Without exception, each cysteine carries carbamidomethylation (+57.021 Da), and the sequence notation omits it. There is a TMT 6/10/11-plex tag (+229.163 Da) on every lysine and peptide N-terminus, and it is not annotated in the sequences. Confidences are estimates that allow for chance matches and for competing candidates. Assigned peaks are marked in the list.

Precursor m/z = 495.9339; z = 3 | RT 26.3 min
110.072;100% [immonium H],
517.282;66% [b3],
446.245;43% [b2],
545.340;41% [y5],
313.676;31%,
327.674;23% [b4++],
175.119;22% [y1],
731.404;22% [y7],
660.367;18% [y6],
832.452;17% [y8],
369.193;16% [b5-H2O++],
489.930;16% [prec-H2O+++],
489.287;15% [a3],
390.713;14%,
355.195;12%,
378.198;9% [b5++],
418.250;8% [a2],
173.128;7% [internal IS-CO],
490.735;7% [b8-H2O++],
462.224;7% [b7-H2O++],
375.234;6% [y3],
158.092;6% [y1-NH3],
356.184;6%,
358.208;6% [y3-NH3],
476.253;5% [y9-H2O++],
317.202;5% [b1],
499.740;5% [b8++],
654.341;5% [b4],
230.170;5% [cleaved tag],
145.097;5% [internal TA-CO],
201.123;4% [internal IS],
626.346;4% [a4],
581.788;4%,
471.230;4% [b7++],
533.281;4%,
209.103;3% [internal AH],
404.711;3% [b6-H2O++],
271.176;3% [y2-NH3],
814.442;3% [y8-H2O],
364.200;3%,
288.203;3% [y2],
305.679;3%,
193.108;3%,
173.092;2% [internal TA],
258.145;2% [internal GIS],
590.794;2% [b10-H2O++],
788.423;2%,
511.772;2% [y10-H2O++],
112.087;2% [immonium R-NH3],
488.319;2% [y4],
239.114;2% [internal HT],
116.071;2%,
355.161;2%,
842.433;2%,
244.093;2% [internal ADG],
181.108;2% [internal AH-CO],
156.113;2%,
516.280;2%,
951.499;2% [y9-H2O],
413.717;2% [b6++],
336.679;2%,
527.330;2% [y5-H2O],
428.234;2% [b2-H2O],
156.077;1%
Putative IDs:
* SEAHTADGISIR: high
Modified residues: only the fixed ones
Molecular formula: C59[13C]4H105N18[15N]O22
Theoretical neutral mass: 1484.7786 Da
Share of listed intensity explained: 85%
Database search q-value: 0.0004
Neutral mass: 1484.780 Da
Order not fixed by the main ion series: none

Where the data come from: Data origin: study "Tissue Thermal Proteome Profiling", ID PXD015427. The sample comes from Rattus norvegicus. The protein sample was treated with trypsin for digestion. The fragmentation method was HCD, and the measurements were made on Q Exactive.